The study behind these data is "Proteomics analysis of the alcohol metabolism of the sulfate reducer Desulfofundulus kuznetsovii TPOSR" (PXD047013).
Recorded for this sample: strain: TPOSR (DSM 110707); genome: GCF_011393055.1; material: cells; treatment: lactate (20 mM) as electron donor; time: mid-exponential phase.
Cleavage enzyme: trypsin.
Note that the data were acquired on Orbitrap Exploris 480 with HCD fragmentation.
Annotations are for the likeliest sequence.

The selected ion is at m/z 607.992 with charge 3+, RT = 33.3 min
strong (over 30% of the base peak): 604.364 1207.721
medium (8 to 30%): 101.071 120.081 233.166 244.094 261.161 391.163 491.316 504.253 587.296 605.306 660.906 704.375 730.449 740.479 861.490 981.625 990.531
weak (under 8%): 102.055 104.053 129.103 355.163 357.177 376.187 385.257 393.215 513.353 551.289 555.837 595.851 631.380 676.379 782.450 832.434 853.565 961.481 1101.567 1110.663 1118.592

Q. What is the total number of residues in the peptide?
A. Length: 15 residues.

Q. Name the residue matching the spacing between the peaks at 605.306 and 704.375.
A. The distance between the peaks is 99.069, which fits the residue mass of valine (V), 99.068.

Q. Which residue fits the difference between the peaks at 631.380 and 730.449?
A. Here the gap is 99.069, a match for valine (V) with its residue mass of 99.068.

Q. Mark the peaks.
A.
y5: 631.380
y6 +V: 730.449
y7 +M: 861.490
y8 +E: 990.531
y9 +Q: 1118.592
b5: 605.306
b6 +V: 704.375
b7 +Q: 832.434
b8 +E: 961.481
y1-H2O: 129.103
y9-NH3: 1101.567
y9-NH3++: 551.289
b5-H2O: 587.296
a6: 676.379
int(VQE): 357.177
imm(Q): 101.071
imm(E): 102.055
imm(M): 104.053
imm(F): 120.081

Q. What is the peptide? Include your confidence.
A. RFAETVQEMVNELKK [confident, 99%]
Apparently also in the isolation window: IFDQIPEGALNIKPIR (3+, m/z 608.69): b2 261.161, b3 376.187, y3 385.257, y4 513.353, y6 740.479, y7 853.565, y9 981.625, y10 1110.663, y11 1207.721